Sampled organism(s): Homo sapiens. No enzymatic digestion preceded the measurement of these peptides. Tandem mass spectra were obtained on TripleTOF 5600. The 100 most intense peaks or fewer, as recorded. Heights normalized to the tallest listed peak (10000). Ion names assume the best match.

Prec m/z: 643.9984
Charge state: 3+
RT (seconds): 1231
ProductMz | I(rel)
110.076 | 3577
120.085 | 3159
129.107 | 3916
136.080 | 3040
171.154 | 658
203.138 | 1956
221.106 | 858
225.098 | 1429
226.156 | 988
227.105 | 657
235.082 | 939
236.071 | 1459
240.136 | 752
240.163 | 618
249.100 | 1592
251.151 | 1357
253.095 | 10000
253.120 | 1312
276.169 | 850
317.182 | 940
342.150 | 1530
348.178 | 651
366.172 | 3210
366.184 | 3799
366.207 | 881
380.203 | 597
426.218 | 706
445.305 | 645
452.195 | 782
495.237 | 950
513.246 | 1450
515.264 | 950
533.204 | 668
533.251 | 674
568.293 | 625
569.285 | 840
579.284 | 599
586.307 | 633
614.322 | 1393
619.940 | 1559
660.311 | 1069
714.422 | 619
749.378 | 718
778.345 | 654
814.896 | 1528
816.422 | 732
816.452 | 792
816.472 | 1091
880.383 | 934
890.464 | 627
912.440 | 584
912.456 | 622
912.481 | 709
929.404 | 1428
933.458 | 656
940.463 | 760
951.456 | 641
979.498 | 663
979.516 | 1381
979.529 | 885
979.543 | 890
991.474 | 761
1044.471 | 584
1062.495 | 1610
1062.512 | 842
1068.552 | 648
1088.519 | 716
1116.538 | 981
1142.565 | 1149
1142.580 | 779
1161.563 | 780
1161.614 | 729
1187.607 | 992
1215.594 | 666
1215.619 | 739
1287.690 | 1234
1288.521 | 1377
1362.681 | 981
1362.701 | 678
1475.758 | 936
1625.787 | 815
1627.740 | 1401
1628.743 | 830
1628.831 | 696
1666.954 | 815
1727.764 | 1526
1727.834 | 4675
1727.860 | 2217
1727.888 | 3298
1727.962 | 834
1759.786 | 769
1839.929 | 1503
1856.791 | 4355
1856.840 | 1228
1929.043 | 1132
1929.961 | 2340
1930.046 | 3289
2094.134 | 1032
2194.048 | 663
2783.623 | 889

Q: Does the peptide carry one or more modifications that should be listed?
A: No.

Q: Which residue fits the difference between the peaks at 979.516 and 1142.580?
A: The residue matching the gap of 163.064 is tyrosine (Y), residue mass 163.063.

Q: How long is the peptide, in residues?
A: The peptide is 16 residues long.

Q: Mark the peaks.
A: b2 (253.095), b3 (366.172), b14 (1727.860), y2 (203.138), b13 2+ (814.896), b4 (513.246), a2 (225.098), y9 (979.516), b5 (660.311), b4-H2O (495.237), b2-H2O (235.082), y8 (816.452), y10 (1142.580), b7-H2O (933.458), b7 (951.456), b15-NH3 2+ (912.456)

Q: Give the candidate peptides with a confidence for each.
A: DHLFFKYYGTREAVIA
Certainty: very high, 99%
Close rivals: none

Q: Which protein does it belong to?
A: Disintegrin and metalloproteinase domain-containing protein 10 (ADAM10, O14672), residues 229 to 244.

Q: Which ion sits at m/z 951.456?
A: The peak at m/z 951.456 comes from b7, that is, the first 7 residues (DHLFFKY), charge 1+.